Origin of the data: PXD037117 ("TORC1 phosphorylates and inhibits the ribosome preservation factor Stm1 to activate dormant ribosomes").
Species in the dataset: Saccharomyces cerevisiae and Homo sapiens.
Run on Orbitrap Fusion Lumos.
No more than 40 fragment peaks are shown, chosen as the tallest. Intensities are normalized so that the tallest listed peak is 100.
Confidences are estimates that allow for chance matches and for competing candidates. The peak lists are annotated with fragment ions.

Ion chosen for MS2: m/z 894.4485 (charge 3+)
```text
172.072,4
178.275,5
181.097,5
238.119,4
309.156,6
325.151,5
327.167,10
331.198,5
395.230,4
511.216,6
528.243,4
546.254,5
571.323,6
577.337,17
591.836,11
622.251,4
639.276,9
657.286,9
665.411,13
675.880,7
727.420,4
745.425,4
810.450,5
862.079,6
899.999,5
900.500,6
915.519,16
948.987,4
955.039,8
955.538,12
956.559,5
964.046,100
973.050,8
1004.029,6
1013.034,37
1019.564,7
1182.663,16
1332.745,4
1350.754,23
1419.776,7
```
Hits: none found